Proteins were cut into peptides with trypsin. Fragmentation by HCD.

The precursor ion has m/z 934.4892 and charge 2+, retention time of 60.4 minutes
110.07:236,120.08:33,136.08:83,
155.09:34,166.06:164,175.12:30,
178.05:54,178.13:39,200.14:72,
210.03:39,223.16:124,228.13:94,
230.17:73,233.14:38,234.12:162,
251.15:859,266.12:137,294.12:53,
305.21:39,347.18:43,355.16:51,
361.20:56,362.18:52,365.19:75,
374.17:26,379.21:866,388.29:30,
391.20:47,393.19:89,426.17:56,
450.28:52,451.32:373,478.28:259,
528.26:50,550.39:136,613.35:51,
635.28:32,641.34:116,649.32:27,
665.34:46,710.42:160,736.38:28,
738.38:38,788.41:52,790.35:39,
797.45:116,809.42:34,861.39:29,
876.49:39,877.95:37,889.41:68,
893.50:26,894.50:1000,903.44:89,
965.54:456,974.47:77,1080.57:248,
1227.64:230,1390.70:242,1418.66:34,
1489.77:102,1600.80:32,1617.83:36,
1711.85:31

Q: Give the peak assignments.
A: 451.32 y1 +K[+304.2071], 550.39 y2 +V, 710.42 y3 +C[+57.0215], 797.45 y4 +S, 894.50 y5 +P, 965.54 y6 +A, 1080.57 y7 +D, 1227.64 y8 +F, 1390.70 y9 +Y, 1489.77 y10 +V, 1617.83 y11 +Q, 809.42 y11++, 877.95 y12++ +H, 251.15 b2 +LH, 379.21 b3 +Q, 478.28 b4 +V, 641.34 b5 +Y, 788.41 b6 +F, 903.44 b7 +D, 974.47 b8 +A, 876.49 y5-H2O, 736.38 y10-H2O++, 1600.80 y11-NH3, 233.14 b2-H2O, 361.20 b3-H2O, 362.18 b3-NH3, 223.16 a2, 450.28 a4, 613.35 a5, 200.14 internal-QV-CO, 228.13 internal-QV, 266.12 internal-HQ, 365.19 internal-HQV, 391.20 internal-QVY, 426.17 internal-YFD, 528.26 internal-HQVY, 110.07 H immonium, 120.08 F immonium, 136.08 Y immonium, 305.21 cleaved tag

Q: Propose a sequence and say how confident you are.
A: LHQVYFDAPSC[+57.0215]VK[+304.2071]
Reliability: confident
Runners-up: n/a

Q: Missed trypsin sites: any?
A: No missed sites.

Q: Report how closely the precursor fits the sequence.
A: The computed m/z is 934.4884; the error is therefore +0.8 ppm.

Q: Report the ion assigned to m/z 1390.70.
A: It is y9 at m/z 1390.70: the last 9 residues (YFDAPSCVK), charge 1+.